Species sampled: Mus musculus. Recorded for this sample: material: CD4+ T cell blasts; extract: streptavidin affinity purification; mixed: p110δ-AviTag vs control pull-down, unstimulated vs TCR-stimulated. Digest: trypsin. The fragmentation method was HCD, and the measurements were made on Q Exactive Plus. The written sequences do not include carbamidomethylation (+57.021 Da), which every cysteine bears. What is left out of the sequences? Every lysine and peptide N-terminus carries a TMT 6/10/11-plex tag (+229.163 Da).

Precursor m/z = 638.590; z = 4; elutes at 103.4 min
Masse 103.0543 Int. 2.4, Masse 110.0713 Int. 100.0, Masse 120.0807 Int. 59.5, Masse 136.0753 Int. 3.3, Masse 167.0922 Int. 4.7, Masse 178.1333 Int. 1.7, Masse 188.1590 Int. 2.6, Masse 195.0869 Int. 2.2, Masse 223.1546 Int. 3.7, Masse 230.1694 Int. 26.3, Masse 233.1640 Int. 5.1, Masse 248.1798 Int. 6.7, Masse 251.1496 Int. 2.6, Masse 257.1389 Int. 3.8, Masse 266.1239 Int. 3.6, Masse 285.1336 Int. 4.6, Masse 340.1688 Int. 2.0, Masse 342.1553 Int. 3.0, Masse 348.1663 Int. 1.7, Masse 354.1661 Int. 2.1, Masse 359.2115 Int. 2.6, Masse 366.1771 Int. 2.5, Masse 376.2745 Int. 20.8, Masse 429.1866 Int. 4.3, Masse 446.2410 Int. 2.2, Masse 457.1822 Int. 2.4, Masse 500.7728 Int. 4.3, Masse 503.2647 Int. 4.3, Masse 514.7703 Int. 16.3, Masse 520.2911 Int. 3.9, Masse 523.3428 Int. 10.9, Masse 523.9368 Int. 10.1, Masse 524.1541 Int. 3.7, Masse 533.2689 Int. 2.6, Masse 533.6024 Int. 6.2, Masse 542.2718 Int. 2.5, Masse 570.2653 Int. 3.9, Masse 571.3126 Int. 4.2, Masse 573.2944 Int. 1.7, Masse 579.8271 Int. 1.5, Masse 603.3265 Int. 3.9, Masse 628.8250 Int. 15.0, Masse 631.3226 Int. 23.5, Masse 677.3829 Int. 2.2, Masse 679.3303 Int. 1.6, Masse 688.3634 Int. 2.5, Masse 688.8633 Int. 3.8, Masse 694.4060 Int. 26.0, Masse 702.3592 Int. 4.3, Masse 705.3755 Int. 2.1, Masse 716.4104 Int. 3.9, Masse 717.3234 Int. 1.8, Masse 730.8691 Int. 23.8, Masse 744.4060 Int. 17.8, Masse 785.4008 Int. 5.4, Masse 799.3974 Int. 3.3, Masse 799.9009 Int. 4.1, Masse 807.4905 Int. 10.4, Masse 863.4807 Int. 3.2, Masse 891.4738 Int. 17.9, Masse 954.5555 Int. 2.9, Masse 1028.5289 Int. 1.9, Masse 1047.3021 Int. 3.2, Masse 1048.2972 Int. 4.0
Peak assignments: {"y_1 +K": 376.27, "y_2 +F": 523.34, "y_4 +GN": 694.41, "y_5 +L": 807.49, "y_6 +F": 954.56, "b_1 +E": 359.21, "b_2 +S": 446.24, "b_3 +G": 503.26, "b_4 +Q": 631.32, "b_5 +L": 744.41, "b_6 +F": 891.47, "b_7 +H": 1028.53, "b_7++": 514.77, "b_8++ +I": 571.31, "b_9++ +D": 628.83, "b_10++ +F": 702.36, "b_11++ +G": 730.87, "b_12++ +H": 799.40, "b_12+++": 533.27, "y_4-NH3": 677.38, "a_4": 603.33, "a_5": 716.41, "a_6": 863.48, "internal-GH-CO": 167.09, "internal-GH": 195.09, "internal-HI-CO": 223.15, "internal-HI": 251.15, "internal-FH-CO": 257.14, "internal-FH": 285.13, "internal-FGH": 342.16, "internal-HID": 366.18, "internal-DFGH": 457.18, "imm H": 110.07, "imm F": 120.08, "cleaved tag": 230.17, "b_12++ M+1": 799.90}
Top candidate: ESGQLFHIDFGHFLGNFK [confident, 99%]
Elemental formula: C115[13C]8H177N27[15N]2O30
Calculated mass: 2550.3425 Da
Share of listed intensity explained: 82%
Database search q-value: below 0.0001
Residues whose order the peaks leave open: G15-N16